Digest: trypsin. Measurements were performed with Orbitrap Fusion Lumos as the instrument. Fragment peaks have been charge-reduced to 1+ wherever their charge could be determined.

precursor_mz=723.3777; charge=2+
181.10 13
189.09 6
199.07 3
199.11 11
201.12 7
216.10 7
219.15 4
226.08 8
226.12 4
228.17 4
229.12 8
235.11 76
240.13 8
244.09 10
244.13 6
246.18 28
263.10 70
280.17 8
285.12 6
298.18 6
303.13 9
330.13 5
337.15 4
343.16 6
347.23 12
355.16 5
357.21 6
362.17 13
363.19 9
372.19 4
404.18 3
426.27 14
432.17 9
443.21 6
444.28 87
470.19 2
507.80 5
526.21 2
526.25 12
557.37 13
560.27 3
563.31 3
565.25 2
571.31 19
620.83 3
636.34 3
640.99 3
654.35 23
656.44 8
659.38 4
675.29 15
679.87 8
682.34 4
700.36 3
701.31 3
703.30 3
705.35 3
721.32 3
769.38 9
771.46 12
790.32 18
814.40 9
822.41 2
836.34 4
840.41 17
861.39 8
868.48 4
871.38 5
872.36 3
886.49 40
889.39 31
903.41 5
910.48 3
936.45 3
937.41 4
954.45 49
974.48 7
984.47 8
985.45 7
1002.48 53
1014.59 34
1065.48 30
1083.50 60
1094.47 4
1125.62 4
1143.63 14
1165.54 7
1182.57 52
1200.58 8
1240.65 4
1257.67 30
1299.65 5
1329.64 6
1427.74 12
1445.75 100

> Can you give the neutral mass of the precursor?
1444.741 Da, where the mass equals 2 times (m/z − 1.00728).

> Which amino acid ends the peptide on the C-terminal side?
Residue: lysine (K).

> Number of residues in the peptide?
13 amino acid residues.

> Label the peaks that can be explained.
mz,ion
181.10,PT-H2O internal
189.09,b_2
199.11,PT internal
201.12,TV internal
216.10,TN internal
226.08,NE-H2O internal
228.17,y_2-H2O
244.09,NE internal
244.13,KD internal
246.18,y_2
280.17,PTV-H2O internal
285.12,b_3-H2O
298.18,PTV internal
303.13,b_3
330.13,DDV internal
347.23,y_3
372.19,NEK internal
404.18,a_4
426.27,y_4-H2O
432.17,b_4
443.21,DDVL internal
444.28,y_4
507.80,y_9²⁺
557.37,y_5
560.27,b_5
563.31,y_10-H2O²⁺
620.83,y_11-NH3²⁺
656.44,y_6
675.29,b_6
679.87,y_12²⁺
771.46,y_7
790.32,b_7
861.39,a_8
868.48,y_8-H2O
871.38,b_8-H2O
872.36,b_8-NH3
886.49,y_8
889.39,b_8
974.48,a_9
984.47,b_9-H2O
985.45,b_9-NH3
1002.48,b_9
1014.59,y_9
1125.62,y_10-H2O
1143.63,y_10
1182.57,b_11-H2O
1200.58,b_11
1240.65,y_11-NH3
1257.67,y_11
1299.65,b_12
1445.75,prec

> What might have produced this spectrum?
STNEKDDVLPTVK
Confidence in the match: confident
Other contenders: nothing close

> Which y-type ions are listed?
y2, y3, y4, y5, y6, y7, y8, y9, y10, y11 and y12.

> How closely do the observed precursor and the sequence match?
Computed m/z 723.3777, giving -0.1 ppm error.